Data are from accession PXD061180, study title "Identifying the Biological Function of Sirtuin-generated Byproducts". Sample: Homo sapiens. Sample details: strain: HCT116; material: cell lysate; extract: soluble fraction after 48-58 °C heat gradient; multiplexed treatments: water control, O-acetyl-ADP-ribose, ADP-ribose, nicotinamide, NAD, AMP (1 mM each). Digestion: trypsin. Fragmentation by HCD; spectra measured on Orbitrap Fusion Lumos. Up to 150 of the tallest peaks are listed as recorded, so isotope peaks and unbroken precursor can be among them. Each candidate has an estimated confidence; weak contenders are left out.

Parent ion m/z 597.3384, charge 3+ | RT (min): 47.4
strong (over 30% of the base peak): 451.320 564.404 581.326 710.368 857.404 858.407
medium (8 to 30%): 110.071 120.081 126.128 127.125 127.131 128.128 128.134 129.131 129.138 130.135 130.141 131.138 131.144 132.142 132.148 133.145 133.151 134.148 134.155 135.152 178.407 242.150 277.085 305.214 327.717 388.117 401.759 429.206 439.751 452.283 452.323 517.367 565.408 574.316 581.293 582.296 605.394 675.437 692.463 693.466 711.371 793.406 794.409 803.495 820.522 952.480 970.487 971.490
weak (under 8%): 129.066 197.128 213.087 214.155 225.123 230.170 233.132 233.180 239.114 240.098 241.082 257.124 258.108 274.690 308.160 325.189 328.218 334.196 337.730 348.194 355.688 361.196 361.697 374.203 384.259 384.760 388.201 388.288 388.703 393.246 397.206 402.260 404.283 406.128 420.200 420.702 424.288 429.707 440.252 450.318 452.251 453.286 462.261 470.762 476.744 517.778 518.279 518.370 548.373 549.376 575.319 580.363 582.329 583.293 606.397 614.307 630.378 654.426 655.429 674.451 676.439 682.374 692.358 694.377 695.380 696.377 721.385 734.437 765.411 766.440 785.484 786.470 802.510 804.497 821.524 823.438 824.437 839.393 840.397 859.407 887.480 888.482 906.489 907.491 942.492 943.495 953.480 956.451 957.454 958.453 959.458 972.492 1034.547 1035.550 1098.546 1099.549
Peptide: (+304.21)-FEEM(+15.99)IQQIK(+304.21)
Posterior probability: 0.99
PTMs: a TMTpro tag on the N-terminus, oxidation on M4 and a TMTpro tag on K9
Chemical formula: C68[13C]14H134N14[15N]4O23S
Mass error: -0.4 ppm
Intensity explained: 70%
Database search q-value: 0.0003
Source protein: T-complex protein 1 subunit epsilon (CCT5, P48643)
Location: 285-293
Species: Homo sapiens
Observed mass: 1788.993 Da
Order not fixed by the main ion series: none
Identified fragments: 120.08 -> Imm-F, 126.13 -> tag reporter, 127.13 -> tag reporter, 127.13 -> tag reporter, 128.13 -> tag reporter, 128.13 -> tag reporter, 129.13 -> tag reporter, 129.14 -> tag reporter, 130.14 -> tag reporter, 130.14 -> tag reporter, 131.14 -> tag reporter, 131.14 -> tag reporter, 132.14 -> tag reporter, 132.15 -> tag reporter, 133.15 -> tag reporter, 133.15 -> tag reporter, 134.15 -> tag reporter, 134.16 -> tag reporter, 135.15 -> tag reporter, 214.16 -> internal IQ-CO, 242.15 -> internal IQ, 257.12 -> internal QQ, 277.09 -> internal EM(+15.99), 305.21 -> intact tag, 388.12 -> internal EEM(+15.99)-H2O, 406.13 -> internal EEM(+15.99), 424.29 -> a_1, 451.32 -> y_1, 452.28 -> b_1, 452.32 -> y_1 iso1, 453.29 -> b_1 iso1, 564.40 -> y_2, 565.41 -> y_2 iso1, 581.33 -> b_2, 582.33 -> b_2 iso1, 674.45 -> y_3-H2O, 675.44 -> y_3-NH3, 676.44 -> y_3-NH3 iso1, 682.37 -> a_3, 692.36 -> b_3-H2O, 692.46 -> y_3, 693.47 -> y_3 iso1, 710.37 -> b_3, 711.37 -> b_3 iso1, 793.41 -> b_4-CH4SO, 794.41 -> b_4-CH4SO iso1, 802.51 -> y_4-H2O, 803.50 -> y_4-NH3, 804.50 -> y_4-NH3 iso1, 820.52 -> y_4, 821.52 -> y_4 iso1, 839.39 -> b_4-H2O, 840.40 -> b_4-H2O iso1, 857.40 -> b_4, 858.41 -> b_4 iso1, 859.41 -> b_4 iso2, 906.49 -> b_5-CH4SO, 907.49 -> b_5-CH4SO iso1, 942.49 -> a_5, 943.50 -> a_5 iso1, 952.48 -> b_5-H2O, 953.48 -> b_5-H2O iso1, 970.49 -> b_5, 971.49 -> b_5 iso1, 972.49 -> b_5 iso2, 1034.55 -> b_6-CH4SO, 1035.55 -> b_6-CH4SO iso1, 1098.55 -> b_6, 1099.55 -> b_6 iso1